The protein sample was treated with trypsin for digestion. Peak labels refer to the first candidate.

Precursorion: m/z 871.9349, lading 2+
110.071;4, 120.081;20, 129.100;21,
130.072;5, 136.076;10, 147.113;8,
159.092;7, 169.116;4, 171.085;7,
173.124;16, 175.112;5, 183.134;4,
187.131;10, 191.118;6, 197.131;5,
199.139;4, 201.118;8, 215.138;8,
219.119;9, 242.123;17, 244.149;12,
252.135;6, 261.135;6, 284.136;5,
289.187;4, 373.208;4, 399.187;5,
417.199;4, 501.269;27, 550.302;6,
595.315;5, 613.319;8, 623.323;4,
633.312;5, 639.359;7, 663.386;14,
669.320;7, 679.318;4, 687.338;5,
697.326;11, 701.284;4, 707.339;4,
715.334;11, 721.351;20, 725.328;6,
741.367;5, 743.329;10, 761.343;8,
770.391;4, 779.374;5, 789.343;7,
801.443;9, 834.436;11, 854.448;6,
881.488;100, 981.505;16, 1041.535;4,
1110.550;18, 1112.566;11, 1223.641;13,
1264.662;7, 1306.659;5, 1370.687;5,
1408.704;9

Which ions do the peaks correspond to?
147.113	y1
289.187	y3
501.269	y5
721.351	y7
834.436	y8
981.505	y9
1110.550	y10
1223.641	y11
373.208	b4
120.081	imm. F
136.076	imm. Y

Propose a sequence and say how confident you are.
STALM(+15.99)LEFLGYPDAAK - 0.99

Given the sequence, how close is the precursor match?
The theoretical value, m/z 871.9371, yields a relative error of -2.5 ppm.